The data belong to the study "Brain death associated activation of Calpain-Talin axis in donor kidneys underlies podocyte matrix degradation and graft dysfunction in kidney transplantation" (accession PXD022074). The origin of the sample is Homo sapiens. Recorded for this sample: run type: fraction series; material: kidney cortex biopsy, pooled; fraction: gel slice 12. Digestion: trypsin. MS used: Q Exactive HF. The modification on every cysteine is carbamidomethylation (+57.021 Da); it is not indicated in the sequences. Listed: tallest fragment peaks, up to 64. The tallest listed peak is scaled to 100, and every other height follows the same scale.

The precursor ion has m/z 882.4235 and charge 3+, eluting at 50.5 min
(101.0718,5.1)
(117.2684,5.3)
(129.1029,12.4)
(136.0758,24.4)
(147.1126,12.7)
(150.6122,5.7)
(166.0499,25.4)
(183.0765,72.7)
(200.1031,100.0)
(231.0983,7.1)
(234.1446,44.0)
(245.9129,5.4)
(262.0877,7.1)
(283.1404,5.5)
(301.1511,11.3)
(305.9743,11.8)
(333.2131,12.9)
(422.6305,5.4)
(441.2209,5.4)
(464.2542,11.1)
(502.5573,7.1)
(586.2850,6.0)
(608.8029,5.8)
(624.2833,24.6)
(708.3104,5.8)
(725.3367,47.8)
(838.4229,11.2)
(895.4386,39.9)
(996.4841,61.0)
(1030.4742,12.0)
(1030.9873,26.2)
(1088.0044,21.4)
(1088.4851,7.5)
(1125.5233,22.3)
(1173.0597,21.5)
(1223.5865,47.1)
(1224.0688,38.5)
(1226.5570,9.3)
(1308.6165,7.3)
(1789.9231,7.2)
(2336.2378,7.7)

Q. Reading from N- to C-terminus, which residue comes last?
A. Residue: lysine (K).

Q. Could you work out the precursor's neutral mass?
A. Using (m/z − 1.00728) × 3, the mass is 2644.249 Da.

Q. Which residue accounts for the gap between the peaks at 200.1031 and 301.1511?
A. The gap equals 101.0480 and corresponds to threonine (T), which has a residue mass of 101.0477.

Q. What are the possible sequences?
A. AQTGLDIRESYGQTETGLTCMVSK (high)

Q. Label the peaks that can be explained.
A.
  147.1126 y1
  234.1446 y2
  333.2131 y3
  464.2542 y4
  624.2833 y5
  725.3367 y6
  838.4229 y7
  895.4386 y8
  996.4841 y9
  1125.5233 y10
  1088.0044 y19(2+)
  1173.0597 y21(2+)
  1223.5865 y22(2+)
  200.1031 b2
  301.1511 b3
  586.2850 b6
  129.1029 y1-H2O
  708.3104 y6-NH3
  183.0765 b2-NH3
  283.1404 b3-H2O
  608.8029 b11-H2O(2+)
  231.0983 TE internal
  262.0877 TC internal
  101.0718 immonium Q
  136.0758 immonium Y

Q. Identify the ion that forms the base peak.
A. Peak m/z 200.1031 -> b2: the first 2 residues (AQ), charge 1+.

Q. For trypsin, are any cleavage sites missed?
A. Count: 1. Location: after R8.